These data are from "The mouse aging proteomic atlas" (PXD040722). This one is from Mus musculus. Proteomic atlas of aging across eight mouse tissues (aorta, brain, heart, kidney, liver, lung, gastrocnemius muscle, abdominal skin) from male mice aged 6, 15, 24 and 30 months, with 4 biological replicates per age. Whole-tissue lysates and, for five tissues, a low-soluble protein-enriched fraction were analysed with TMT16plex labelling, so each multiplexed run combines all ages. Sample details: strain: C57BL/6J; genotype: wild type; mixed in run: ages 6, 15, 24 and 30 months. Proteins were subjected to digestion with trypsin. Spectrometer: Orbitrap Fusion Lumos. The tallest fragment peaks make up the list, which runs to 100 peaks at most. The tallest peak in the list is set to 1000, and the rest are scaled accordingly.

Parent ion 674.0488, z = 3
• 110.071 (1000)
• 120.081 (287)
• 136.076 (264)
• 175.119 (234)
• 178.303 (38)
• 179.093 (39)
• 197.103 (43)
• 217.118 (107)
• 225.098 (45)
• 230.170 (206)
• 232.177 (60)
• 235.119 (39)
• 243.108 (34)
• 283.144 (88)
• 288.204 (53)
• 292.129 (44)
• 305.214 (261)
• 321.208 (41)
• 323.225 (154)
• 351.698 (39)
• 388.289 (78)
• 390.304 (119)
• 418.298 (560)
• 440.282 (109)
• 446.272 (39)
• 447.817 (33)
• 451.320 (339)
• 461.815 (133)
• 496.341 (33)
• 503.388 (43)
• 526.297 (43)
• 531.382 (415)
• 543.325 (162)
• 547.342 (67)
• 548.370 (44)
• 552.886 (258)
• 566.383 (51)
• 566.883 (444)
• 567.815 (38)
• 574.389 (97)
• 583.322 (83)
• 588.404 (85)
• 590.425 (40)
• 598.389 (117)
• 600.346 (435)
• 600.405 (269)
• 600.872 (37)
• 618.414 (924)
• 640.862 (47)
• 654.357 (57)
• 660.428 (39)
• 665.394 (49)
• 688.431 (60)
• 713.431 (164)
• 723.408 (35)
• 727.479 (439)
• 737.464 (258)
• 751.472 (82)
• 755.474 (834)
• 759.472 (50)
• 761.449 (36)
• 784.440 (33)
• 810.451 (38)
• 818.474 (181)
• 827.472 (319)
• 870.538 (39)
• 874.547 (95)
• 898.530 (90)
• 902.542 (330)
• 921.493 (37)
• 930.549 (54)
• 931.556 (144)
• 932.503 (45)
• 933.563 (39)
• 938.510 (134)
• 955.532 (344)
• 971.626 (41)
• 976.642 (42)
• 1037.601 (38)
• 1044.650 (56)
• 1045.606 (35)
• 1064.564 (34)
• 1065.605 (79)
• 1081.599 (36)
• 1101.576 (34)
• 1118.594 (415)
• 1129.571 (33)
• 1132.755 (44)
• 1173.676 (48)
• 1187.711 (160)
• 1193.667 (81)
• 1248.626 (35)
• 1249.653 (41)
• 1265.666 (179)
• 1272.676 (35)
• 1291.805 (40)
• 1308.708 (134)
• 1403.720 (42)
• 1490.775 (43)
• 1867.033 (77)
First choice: [TMTpro]-LLSHFYQNLGPGTIR
Probability correct: 0.99
Modifications: a TMTpro tag on the N-terminus
Precursor mass error: +1.0 ppm
Explained intensity: 66%
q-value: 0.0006
Precursor neutral mass: 2019.125 Da
Order taken from the database: G12-T13
Marked peaks: 110.071 is imm. H; 120.081 is imm. F; 136.076 is imm. Y; 175.119 is y1; 197.103 is internal-SH-CO; 225.098 is internal-SH; 243.108 is internal-QN; 288.204 is y2; 292.129 is internal-YQ; 305.214 is tag ion; 390.304 is a1; 418.298 is b1; 446.272 is y4; 503.388 is a2; 526.297 is y5-NH3; 531.382 is b2; 543.325 is y5; 583.322 is y6-NH3; 590.425 is a3; 600.346 is y6; 600.405 is b3-H2O; 618.414 is b3; 654.357 is b8++; 713.431 is y7; 727.479 is a4; 737.464 is b4-H2O; 755.474 is b4; 810.451 is y8-NH3; 827.472 is y8; 874.547 is a5; 902.542 is b5; 938.510 is y9-NH3; 955.532 is y9; 1065.605 is b6; 1101.576 is y10-NH3; 1118.594 is y10; 1193.667 is b7; 1248.626 is y11-NH3; 1265.666 is y11